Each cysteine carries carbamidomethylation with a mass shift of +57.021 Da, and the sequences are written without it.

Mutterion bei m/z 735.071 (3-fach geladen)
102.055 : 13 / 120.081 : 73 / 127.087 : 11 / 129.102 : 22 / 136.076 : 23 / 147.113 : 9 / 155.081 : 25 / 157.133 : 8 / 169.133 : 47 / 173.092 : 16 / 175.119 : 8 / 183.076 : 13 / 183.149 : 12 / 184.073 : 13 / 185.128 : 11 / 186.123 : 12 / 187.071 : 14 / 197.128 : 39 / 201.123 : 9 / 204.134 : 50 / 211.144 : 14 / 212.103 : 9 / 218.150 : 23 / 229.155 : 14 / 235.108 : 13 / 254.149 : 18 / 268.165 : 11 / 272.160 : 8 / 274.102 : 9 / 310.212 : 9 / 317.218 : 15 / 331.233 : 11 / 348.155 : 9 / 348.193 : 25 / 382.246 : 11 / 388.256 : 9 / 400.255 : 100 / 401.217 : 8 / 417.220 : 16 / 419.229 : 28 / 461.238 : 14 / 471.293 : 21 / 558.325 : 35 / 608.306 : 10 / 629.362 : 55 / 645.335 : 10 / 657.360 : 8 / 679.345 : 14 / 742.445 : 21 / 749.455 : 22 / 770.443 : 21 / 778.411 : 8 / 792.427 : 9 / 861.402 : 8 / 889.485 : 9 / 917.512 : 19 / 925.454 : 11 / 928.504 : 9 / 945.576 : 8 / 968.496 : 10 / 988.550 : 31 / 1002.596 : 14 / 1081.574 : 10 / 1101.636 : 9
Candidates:
1. VPIPSYLFALSSGEIASAPVGK (0.99)
Modifications: none
Chemical formula: C103H163N23O30
Theoretical neutral mass: 2202.1936 Da
Intensity explained: 70%
Backbone bonds with an ion: 15 of 21
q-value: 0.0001
Neutral mass: 2202.191 Da
Order not fixed by the main ion series: V1-P2, P4-Y6, G13-E14, P19-V20
Explained peaks: 102.06 is imm(E) | 120.08 is imm(F) | 129.10 is y1-18 | 136.08 is imm(Y) | 147.11 is y1 | 157.13 is int AL-28 | 169.13 is a2 | 183.15 is int PI-28 | 185.13 is int AL | 186.12 is y2-18 | 187.07 is int GE | 197.13 is b2 | 201.12 is int LS | 204.13 is y2 | 211.14 is int PI | 254.15 is int PVG | 268.17 is int APV | 272.16 is int ALS | 274.10 is int SGE | 310.21 is b3 | 348.16 is int PSY | 382.25 is y4-18 | 400.26 is y4 | 419.23 is int FALS | 461.24 is int IPSY | 471.29 is y5 | 558.33 is y6 | 608.31 is int PSYLF | 629.36 is y7 | 657.36 is b6 | 679.35 is int PSYLFA | 742.45 is y8 | 770.44 is b7 | 917.51 is b8 | 928.50 is y10 | 988.55 is b9 | 1101.64 is b10

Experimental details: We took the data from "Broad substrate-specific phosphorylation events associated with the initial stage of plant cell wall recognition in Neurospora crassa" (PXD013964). Sampled organism(s): Neurospora crassa. Enzyme used for proteolysis: trypsin. The experiment used Q Exactive as its mass spectrometer.